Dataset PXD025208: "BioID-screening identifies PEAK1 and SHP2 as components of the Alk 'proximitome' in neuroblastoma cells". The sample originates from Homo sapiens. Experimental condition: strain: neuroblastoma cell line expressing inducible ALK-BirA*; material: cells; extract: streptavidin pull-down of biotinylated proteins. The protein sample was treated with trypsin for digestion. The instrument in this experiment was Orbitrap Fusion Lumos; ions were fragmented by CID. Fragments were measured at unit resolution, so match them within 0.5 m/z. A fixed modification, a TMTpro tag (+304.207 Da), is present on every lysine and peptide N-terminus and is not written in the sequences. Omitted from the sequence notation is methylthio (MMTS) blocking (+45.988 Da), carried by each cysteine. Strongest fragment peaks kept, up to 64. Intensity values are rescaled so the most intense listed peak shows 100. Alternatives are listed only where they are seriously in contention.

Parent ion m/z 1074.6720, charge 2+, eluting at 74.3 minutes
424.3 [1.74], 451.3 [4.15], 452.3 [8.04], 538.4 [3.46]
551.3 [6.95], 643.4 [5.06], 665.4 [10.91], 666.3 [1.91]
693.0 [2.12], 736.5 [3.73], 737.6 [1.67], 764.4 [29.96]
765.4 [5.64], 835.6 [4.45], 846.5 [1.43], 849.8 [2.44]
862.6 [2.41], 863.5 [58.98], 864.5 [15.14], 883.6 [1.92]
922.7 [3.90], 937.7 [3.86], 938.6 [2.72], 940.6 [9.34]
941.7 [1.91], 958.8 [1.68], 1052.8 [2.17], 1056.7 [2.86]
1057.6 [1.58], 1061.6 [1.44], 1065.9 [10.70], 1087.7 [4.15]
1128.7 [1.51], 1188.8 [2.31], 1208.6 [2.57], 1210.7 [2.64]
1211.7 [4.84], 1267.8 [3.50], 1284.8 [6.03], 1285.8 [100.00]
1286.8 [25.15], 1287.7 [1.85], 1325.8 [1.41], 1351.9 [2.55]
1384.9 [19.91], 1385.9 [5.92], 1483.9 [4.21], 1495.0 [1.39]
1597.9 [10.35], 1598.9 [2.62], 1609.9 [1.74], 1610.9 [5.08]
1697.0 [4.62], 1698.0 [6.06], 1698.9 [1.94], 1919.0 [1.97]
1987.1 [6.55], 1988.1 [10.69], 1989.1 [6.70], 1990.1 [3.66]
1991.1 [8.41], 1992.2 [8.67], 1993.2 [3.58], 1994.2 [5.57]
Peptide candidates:
#1 FVNVVPTFGKK (0.99)
Mods: only the fixed ones; Precursor error: +0.3 ppm; Share of listed intensity explained: 78%; Backbone bonds with an ion: 10 of 10; Order not fixed by the main ion series: none
Peak labels: 424.3 -> a1+, 451.3 -> y1+, 452.3 -> b1+, 551.3 -> b2+, 643.4 -> y6++, 665.4 -> b3+, 666.3 -> b3+ isotope, 693.0 -> y7++, 736.5 -> a4+, 764.4 -> b4+, 765.4 -> b4+ isotope, 835.6 -> a5+, 846.5 -> b5-NH3+, 863.5 -> b5+, 864.5 -> b5+ isotope, 883.6 -> y2+, 922.7 -> y3-H2O+, 940.6 -> y3+, 941.7 -> y3+ isotope, 1061.6 -> b7+, 1065.9 -> parent-H2O++, 1087.7 -> y4+, 1188.8 -> y5+, 1208.6 -> b8+, 1267.8 -> y6-H2O+, 1285.8 -> y6+, 1286.8 -> y6+ isotope, 1384.9 -> y7+, 1385.9 -> y7+ isotope, 1483.9 -> y8+, 1597.9 -> y9+, 1598.9 -> y9+ isotope, 1697.0 -> y10+, 1698.0 -> b10+, 1698.9 -> b10+ isotope